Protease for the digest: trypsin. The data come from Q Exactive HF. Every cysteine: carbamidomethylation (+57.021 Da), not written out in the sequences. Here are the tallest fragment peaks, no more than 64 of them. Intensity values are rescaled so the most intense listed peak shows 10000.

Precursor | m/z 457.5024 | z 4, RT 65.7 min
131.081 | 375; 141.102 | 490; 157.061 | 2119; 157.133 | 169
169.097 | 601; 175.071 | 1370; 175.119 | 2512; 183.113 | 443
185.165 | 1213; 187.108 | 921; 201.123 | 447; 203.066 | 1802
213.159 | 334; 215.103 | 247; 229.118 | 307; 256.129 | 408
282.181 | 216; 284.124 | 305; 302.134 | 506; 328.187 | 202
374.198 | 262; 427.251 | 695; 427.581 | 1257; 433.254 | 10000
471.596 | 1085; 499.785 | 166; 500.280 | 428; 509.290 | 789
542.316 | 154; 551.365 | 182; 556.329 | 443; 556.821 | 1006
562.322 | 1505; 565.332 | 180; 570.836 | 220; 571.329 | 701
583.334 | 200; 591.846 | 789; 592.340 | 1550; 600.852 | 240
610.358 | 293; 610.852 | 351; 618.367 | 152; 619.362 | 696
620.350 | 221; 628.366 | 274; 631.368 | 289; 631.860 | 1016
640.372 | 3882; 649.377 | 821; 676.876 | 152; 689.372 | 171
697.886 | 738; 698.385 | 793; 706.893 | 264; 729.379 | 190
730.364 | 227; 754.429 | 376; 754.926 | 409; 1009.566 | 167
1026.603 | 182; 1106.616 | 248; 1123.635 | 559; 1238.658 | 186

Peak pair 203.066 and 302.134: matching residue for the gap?
The gap amounts to 99.068; the matching residue is valine (V) at residue mass 99.068.

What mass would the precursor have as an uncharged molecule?
Mass (neutral) 1825.980 Da, computed as (m/z − 1.00728) × 4.

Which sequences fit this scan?
* SDVLDPALLRPGRFDR (99%)

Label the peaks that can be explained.
- 433.254: y11³⁺
- 640.372: y11-H2O²⁺
- 175.119: y1
- 203.066: b2
- 592.340: y10-NH3²⁺
- 175.071: a2
- 185.165: internal VL-CO
- 471.596: y12³⁺
- 556.821: y9-NH3²⁺
- 187.108: internal DV-CO
- 649.377: y11²⁺
- 698.385: y12-H2O²⁺ iso1
- 591.846: y10-H2O²⁺
- 509.290: y13³⁺
- 697.886: y12-H2O²⁺
- 169.097: internal PA
- 302.134: b3
- 141.102: internal PA-CO
- 201.123: internal LD-CO
- 556.329: y9-H2O²⁺
- 500.280: y8-NH3²⁺
- 754.926: y13-NH3²⁺
- 754.429: y13-H2O²⁺
- 213.159: internal VL
- 229.118: internal LD
- 284.124: b3-H2O
- 706.893: y12²⁺
- 374.198: y6²⁺
- 215.103: internal DV
- 600.852: y10²⁺
- 730.364: y6-NH3
- 282.181: internal PAL
- 328.187: internal DVL
- 729.379: y6-H2O
- 551.365: internal PALLR
- 565.332: y9²⁺
- 499.785: y8-H2O²⁺
- 542.316: y14³⁺

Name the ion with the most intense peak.
m/z 433.254: y11³⁺, the last 11 residues (PALLRPGRFDR), charge 3+.

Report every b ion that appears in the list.
b2 and b3.